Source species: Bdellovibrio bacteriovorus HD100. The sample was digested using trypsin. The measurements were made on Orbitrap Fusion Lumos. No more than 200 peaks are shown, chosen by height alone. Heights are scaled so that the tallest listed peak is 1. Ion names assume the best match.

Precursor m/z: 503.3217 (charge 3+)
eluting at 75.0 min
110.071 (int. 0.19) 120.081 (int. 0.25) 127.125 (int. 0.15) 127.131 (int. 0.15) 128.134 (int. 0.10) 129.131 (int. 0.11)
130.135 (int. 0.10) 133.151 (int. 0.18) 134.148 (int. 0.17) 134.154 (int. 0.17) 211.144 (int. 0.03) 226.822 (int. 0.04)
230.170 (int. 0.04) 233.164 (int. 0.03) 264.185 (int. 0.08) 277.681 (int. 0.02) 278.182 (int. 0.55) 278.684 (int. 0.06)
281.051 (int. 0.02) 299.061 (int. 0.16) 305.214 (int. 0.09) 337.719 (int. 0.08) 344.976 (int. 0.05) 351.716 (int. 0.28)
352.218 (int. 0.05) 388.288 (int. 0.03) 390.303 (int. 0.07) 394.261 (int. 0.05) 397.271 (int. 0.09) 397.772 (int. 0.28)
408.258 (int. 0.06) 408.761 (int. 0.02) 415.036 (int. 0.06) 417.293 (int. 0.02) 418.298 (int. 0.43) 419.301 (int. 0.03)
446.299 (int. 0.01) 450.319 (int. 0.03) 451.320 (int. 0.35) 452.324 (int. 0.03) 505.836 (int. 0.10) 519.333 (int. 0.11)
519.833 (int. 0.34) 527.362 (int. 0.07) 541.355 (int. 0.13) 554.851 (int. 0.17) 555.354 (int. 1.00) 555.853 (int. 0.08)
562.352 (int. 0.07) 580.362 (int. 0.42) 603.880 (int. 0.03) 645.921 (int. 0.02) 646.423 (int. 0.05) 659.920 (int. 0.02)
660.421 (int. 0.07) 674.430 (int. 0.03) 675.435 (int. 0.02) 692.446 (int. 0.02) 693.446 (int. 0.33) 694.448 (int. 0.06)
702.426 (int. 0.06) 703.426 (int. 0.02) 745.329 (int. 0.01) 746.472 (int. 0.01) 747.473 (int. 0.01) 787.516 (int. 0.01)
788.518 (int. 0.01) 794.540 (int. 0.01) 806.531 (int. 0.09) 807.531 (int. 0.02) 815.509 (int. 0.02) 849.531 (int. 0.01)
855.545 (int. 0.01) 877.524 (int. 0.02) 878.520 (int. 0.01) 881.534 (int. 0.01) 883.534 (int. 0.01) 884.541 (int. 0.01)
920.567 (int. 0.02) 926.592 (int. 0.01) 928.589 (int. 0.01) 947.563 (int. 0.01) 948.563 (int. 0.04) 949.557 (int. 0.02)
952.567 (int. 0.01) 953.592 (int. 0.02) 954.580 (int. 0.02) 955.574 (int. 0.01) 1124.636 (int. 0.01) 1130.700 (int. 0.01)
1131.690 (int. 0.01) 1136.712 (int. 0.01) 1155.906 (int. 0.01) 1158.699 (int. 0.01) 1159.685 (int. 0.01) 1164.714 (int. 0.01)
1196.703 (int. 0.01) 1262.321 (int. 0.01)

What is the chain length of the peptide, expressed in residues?
The peptide has 7 residues.

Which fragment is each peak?
451.320,y1
580.362,y2
693.446,y3
806.531,y4
953.592,y5
418.298,b1
555.354,b2
278.182,b2++
702.426,b3
351.716,b3++
815.509,b4
408.258,b4++
928.589,b5
562.352,y2-H2O
675.435,y3-H2O
788.518,y4-H2O
390.303,a1
527.362,a2
674.430,a3
787.516,a4
110.071,H immonium
120.081,F immonium
305.214,tag ion
127.125,tag reporter
127.131,tag reporter
128.134,tag reporter
129.131,tag reporter
130.135,tag reporter
133.151,tag reporter
134.148,tag reporter
134.154,tag reporter
278.684,b2++ isotope
352.218,b3++ isotope
408.761,b4++ isotope
419.301,b1 isotope
452.324,y1 isotope
694.448,y3 isotope
703.426,b3 isotope
807.531,y4 isotope

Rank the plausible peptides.
#1 [TMTpro]-IHFLLEK[TMTpro] (confidence 99%)

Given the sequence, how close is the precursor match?
The deviation from the calculated m/z of 503.3213 is +0.9 ppm.